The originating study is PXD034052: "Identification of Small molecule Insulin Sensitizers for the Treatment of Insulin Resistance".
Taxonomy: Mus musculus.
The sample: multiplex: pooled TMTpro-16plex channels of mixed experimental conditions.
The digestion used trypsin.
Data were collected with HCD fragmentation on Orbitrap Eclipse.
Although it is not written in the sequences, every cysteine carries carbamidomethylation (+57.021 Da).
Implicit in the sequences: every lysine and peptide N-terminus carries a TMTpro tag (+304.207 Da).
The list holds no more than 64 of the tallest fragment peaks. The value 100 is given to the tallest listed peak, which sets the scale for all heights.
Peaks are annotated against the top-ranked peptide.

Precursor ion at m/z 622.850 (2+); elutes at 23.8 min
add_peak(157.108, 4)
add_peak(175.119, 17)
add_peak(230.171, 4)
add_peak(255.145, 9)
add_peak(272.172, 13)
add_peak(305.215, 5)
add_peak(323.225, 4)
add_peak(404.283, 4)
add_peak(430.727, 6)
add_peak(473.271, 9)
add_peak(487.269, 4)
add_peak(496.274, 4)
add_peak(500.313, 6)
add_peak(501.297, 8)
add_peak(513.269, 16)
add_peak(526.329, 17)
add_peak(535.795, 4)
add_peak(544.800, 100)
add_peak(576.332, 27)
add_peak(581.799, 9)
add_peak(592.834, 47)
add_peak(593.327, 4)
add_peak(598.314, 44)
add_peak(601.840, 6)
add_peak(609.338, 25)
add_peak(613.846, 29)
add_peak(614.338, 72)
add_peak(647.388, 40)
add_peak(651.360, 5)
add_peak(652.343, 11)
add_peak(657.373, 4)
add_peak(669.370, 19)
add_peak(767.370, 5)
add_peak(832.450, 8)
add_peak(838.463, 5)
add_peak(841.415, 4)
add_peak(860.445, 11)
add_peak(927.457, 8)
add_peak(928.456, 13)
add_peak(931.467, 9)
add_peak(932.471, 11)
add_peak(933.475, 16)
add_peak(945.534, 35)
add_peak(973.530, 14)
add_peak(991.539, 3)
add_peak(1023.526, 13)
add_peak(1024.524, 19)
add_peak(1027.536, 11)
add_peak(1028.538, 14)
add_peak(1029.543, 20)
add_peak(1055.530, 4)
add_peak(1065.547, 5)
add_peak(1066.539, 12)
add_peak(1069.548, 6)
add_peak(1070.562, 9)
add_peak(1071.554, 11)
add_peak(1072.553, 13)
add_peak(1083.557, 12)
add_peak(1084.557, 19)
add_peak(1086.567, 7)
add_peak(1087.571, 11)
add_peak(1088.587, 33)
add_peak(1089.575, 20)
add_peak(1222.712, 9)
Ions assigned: 614.34 = p-NH3++, 598.31 = b3, 647.39 = y5, 945.53 = a6, 613.85 = p-H2O++, 175.12 = y1, 973.53 = b6, 272.17 = y2, 860.45 = b5, 255.15 = y2-NH3, 832.45 = a5, 767.37 = y6-NH3, 305.22 = tag ion, 404.28 = b1, 157.11 = y1-H2O, 841.42 = y7
Proposed peptides: {"VGDVYIPR with a sodium ion in place of a proton (+21.982 Da); the site is not settled": "90%"}
Protein's organism: Mus musculus